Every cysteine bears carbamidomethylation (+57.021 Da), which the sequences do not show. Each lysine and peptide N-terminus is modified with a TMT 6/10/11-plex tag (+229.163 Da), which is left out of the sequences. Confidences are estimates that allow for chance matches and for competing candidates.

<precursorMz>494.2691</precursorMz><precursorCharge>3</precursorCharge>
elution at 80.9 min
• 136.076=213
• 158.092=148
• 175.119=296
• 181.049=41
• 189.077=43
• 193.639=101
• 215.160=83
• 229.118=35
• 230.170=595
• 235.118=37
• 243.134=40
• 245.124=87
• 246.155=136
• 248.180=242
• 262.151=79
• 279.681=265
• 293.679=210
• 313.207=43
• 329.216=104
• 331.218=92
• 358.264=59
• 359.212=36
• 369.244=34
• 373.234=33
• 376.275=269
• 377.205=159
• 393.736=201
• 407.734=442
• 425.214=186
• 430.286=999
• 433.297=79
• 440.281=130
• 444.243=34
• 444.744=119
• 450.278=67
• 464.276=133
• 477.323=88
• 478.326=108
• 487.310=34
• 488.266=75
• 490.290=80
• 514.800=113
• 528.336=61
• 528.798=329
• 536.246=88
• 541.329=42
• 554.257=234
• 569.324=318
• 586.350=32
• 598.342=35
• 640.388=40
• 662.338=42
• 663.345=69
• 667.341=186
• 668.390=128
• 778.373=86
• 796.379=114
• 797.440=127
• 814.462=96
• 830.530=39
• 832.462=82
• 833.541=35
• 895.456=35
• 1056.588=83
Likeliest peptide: RAEVELEYSR
ID confidence: very high, 99%
Mods: only the fixed ones
Formula: C61[13C]4H106N17[15N]O21
Calculated mass: 1479.7884 Da
Bond coverage: 8 of 9
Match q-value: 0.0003
Precursor neutral mass: 1479.785 Da
Assignments: immonium Y (136.076), y1-NH3 (158.092), y1 (175.119), b1(2+) (193.639), int EV (229.118), intact tag (230.170), int EL (243.134), y2-NH3 (245.124), y2 (262.151), b3(2+) (293.679), b5(2+) (407.734), y3 (425.214), b2-NH3 (440.281), b6(2+) (464.276), precursor-H2O(3+) (488.266), b7(2+) (528.798), y4-H2O (536.246), y4 (554.257), b3-NH3 (569.324), b3 (586.350), y5 (667.341), b4-NH3 (668.390), y6-H2O (778.373), y6 (796.379), b5-NH3 (797.440), b5 (814.462), y7 (895.456), b7 (1056.588)

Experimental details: Species sampled: Homo sapiens. Recorded for this sample: material: lung tissue; clinical group: never-smoker lung adenocarcinoma without EGFR or ALK alteration; extract: tryptic peptides, high-pH reversed-phase fraction, global proteome; fraction: 12. The digestion used trypsin. Peptides were fragmented with HCD and the spectra were recorded on Q Exactive.